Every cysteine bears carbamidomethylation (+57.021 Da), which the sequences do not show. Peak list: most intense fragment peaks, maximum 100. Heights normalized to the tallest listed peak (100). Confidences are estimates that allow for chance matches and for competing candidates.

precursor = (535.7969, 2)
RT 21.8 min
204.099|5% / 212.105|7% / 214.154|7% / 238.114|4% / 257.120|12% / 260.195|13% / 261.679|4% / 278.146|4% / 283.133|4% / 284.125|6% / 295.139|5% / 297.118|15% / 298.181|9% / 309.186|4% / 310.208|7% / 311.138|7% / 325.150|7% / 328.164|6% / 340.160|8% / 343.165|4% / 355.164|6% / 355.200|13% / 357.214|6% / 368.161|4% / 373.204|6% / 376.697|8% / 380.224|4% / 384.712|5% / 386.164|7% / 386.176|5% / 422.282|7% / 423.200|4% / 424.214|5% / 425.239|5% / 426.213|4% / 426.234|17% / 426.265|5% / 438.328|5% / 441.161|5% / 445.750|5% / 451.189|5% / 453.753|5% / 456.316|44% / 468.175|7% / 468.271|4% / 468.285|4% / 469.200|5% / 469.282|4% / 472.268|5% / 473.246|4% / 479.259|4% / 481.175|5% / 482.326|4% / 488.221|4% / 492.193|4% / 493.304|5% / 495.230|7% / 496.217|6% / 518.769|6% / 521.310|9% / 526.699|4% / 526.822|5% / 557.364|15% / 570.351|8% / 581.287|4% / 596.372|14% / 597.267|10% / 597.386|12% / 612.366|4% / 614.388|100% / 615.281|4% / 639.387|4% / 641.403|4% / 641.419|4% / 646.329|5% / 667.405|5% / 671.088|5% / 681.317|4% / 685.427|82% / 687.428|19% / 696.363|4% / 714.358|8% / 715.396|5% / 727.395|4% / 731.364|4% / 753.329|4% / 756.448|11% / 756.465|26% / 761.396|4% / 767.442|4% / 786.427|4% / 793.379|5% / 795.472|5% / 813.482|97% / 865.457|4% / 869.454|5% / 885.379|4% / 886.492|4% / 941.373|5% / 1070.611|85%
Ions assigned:
  260.195 y2 +IK
  456.316 y4 +PV
  557.364 y5 +T
  614.388 y6 +G
  685.427 y7 +A
  756.465 y8 +A
  813.482 y9 +G
  386.164 b5
  615.281 b8 +AGT
  596.372 y6-H2O
  667.405 y7-H2O
  795.472 y9-H2O
  297.118 b4-H2O
  368.161 b5-H2O
  496.217 b7-H2O
  597.267 b8-H2O
  793.379 b10-H2O
  355.200 internal-GTPV
Sequences that fit:
1. GAEGAAGTPVIK | 99%
Modified residues: none
Formula: C46H79N13O16
Theoretical neutral mass: 1069.5768 Da
Precursor error: +2.3 ppm
Explained intensity: 46%
Bond coverage: 7 of 11
Protein's organism: Caulobacter vibrioides
Residues the ladder does not order: G1-E3, P9-V10, I11-K12

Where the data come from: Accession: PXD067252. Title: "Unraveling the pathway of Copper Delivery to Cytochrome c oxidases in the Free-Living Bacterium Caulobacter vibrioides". Species: Caulobacter vibrioides NA1000. The sample: strain: NA1000; material: whole cells. Proteins were cut into peptides with trypsin. Spectrometer: timsTOF Pro.